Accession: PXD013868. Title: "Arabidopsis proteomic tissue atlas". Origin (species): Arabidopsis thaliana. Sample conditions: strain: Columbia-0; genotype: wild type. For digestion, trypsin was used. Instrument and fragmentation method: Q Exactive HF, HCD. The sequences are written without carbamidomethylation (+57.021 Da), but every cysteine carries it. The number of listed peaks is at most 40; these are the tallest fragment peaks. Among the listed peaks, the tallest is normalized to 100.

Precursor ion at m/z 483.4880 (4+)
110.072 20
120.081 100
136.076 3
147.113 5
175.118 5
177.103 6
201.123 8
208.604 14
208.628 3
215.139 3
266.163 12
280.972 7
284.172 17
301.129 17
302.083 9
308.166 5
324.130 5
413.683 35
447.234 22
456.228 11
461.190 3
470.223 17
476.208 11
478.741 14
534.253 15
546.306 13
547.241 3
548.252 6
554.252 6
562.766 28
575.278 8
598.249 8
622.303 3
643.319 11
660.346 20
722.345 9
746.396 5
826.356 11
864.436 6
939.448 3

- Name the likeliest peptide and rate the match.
  1. DAHHHIDIQGFNVYHK (confident, 99%)

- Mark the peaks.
  * 147.113 = y1
* 284.172 = y2
* 447.234 = y3
* 546.306 = y4
* 660.346 = y5
* 864.436 = y7
* 324.130 = b3
* 461.190 = b4
* 598.249 = b5
* 826.356 = b7
* 413.683 = b7++
* 939.448 = b8
* 470.223 = b8++
* 534.253 = b9++
* 562.766 = b10++
* 266.163 = y2-H2O
* 643.319 = y5-NH3
* 554.252 = b10-NH3++
* 301.129 = int YH
* 110.072 = imm. H
* 120.081 = imm. F
* 136.076 = imm. Y